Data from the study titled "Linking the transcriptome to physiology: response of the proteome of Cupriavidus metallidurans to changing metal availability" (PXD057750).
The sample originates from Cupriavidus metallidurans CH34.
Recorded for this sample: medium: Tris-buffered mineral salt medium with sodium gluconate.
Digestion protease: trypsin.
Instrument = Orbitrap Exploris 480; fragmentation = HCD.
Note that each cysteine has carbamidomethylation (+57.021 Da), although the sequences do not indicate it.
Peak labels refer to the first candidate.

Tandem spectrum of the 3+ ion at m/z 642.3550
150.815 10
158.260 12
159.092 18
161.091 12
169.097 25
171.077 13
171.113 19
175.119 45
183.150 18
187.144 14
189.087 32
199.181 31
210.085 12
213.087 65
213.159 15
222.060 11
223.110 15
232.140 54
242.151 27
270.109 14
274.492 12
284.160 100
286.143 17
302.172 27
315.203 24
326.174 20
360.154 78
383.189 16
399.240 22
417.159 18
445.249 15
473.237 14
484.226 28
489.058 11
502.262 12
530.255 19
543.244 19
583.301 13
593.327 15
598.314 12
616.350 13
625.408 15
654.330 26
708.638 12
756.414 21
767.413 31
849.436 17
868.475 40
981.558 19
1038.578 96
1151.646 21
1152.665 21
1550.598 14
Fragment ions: y1 175.119; y2 232.140; y4 484.226; y5 583.301; y6 654.330; y7 767.413; y8 868.475; y9 981.558; y10 1038.578; y11 1151.646; b2 189.087; b3 302.172; b2-H2O 171.077; b3-H2O 284.160; a2 161.091; internal IG 171.113; internal PD 213.087; internal LPD 326.174; internal PDF 360.154; internal LPDF 473.237
Leading candidate: STILPDFIGLTIAVHN(+0.98)GR (confidence 99%)
Mods: deamidation on N16
Monoisotopic mass: 1924.0418 Da
Matched intensity: 58%
Neutral mass: 1924.043 Da